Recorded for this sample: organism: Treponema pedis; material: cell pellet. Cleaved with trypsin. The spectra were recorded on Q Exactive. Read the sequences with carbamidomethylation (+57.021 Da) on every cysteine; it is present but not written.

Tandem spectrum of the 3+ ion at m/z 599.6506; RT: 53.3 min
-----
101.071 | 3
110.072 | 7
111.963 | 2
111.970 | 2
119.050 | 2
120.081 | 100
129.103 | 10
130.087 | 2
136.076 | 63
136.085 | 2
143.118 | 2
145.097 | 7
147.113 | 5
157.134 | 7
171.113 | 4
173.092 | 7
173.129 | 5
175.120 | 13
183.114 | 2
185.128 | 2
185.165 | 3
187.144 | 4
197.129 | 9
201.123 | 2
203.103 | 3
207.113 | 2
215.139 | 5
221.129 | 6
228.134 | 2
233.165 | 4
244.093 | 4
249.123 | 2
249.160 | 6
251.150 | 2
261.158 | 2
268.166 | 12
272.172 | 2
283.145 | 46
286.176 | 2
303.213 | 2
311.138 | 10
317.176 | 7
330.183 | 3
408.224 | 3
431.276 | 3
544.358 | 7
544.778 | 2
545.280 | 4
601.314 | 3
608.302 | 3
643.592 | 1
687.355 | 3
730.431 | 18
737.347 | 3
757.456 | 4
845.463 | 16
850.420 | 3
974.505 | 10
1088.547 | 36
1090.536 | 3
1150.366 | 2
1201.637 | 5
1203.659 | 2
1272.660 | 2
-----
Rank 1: FYITAINEDWIQKR
Confidence: 99%
Modified residues: none
Formula: C84H125N21O23
Monoisotopic mass: 1795.9257 Da
Precursor error: +2.4 ppm
Bond coverage: 12 of 13
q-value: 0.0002
Neutral mass: 1795.930 Da
What each peak is:
-----
101.071 | 3 <imm Q>
110.072 | 7 <none>
111.963 | 2 <none>
111.970 | 2 <none>
119.050 | 2 <none>
120.081 | 100 <imm F>
129.103 | 10 <none>
130.087 | 2 <none>
136.076 | 63 <imm Y>
136.085 | 2 <none>
143.118 | 2 <none>
145.097 | 7 <internal-TA-CO>
147.113 | 5 <none>
157.134 | 7 <internal-AI-CO>
171.113 | 4 <none>
173.092 | 7 <internal-TA>
173.129 | 5 <none>
175.120 | 13 <y1>
183.114 | 2 <none>
185.128 | 2 <internal-AI>
185.165 | 3 <none>
187.144 | 4 <internal-IT-CO>
197.129 | 9 <internal-IT-H2O>
201.123 | 2 <none>
203.103 | 3 <none>
207.113 | 2 <none>
215.139 | 5 <internal-IT>
221.129 | 6 <none>
228.134 | 2 <internal-IN>
233.165 | 4 <none>
244.093 | 4 <internal-NE>
249.123 | 2 <none>
249.160 | 6 <none>
251.150 | 2 <none>
261.158 | 2 <none>
268.166 | 12 <internal-ITA-H2O>
272.172 | 2 <none>
283.145 | 46 <a2>
286.176 | 2 <internal-ITA>
303.213 | 2 <y2>
311.138 | 10 <b2>
317.176 | 7 <none>
330.183 | 3 <none>
408.224 | 3 <none>
431.276 | 3 <y3>
544.358 | 7 <y4>
544.778 | 2 <y8++>
545.280 | 4 <none>
601.314 | 3 <y9++>
608.302 | 3 <none>
643.592 | 1 <none>
687.355 | 3 <y11++>
730.431 | 18 <y5>
737.347 | 3 <none>
757.456 | 4 <none>
845.463 | 16 <y6>
850.420 | 3 <none>
974.505 | 10 <y7>
1088.547 | 36 <y8>
1090.536 | 3 <none>
1150.366 | 2 <none>
1201.637 | 5 <y9>
1203.659 | 2 <none>
1272.660 | 2 <y10>
-----